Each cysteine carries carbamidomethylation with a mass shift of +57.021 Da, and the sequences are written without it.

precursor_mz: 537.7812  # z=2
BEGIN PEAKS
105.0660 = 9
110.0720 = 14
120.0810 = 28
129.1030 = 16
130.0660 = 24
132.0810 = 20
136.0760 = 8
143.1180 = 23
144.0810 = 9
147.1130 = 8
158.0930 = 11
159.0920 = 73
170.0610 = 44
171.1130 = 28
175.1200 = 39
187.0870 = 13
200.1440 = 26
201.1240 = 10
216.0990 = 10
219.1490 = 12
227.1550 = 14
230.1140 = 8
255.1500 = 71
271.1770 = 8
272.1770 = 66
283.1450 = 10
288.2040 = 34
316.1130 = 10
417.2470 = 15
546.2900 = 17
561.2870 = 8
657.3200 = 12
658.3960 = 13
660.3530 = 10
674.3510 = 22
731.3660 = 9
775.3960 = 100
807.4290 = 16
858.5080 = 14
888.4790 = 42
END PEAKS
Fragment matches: 158.0930 is y1-NH3; 159.0920 is imm W; 175.1200 is y1; 230.1140 is internal TQ; 271.1770 is y2-NH3; 272.1770 is a2; 288.2040 is y2; 417.2470 is y3; 546.2900 is y4; 657.3200 is y5-NH3; 674.3510 is y5; 775.3960 is y6; 888.4790 is y7
Match: WLTQEELR
Match probability: 0.99
Formula: C48H75N13O15; Mass error: -2.5 ppm; Explained intensity: 48%; Cleavages seen: 7 of 7; Protein's organism: Neurospora crassa; Measured neutral mass: 1073.548 Da; Order taken from the database: none

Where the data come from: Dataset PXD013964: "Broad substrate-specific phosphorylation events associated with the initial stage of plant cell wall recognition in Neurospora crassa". Derived from Neurospora crassa. Sample details: strain: FGSC 2489; genotype: wild type; medium: Vogel's salts, pre-grown on 2% sucrose; treatment: D-xylose; dose: 2 mM; time: 2 minute. Protease: trypsin. Which instrument? Q Exactive.